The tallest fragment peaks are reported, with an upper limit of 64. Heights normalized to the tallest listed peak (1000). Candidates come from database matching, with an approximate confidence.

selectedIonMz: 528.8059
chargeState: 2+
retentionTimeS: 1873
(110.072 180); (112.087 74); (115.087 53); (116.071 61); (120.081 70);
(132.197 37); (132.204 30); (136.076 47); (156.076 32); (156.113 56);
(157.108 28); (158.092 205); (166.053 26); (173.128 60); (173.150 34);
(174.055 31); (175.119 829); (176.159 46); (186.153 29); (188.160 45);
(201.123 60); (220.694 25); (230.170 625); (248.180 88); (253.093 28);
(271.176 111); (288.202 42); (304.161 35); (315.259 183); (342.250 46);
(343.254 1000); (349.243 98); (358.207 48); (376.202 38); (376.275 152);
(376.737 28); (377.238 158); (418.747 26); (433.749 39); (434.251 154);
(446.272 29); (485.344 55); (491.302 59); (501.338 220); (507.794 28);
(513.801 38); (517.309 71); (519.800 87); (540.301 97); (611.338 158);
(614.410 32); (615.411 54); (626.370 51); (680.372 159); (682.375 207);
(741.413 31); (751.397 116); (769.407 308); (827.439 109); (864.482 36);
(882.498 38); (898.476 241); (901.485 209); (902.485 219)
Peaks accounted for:
ion	m/z
y1	175.12
y2	288.20
y4	446.27
y5	517.31
y6	680.37
b1	377.24
b2	540.30
b3	611.34
b4	682.38
b5	769.41
b6	882.50
y1-18	157.11
y1-17	158.09
y2-17	271.18
y3-17	358.21
b5-18	751.40
b6-18	864.48
a1	349.24
a5	741.41
p-18^2	519.80
Imm-R-17	112.09
Imm-F	120.08
Imm-Y	136.08
tag ion	230.17
Peptide candidates:
#1 [TMT6plex]-FYAASLR [0.99]
PTMs: a TMT 6/10/11-plex tag on the N-terminus | Chemical formula: C47[13C]4H78N11[15N]O12 | Mass error: +0.5 ppm | Bonds covered: 6 of 6 | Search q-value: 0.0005 | Measured neutral mass: 1055.597 Da

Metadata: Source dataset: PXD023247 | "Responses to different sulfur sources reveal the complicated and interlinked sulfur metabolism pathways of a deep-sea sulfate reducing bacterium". This one is from Oceanidesulfovibrio marinus. Conditions of this sample: run type: fraction series; strain: CS1; material: cells. The peptides come from proteins digested with trypsin. Recorded with HCD fragmentation (instrument: Q Exactive Plus).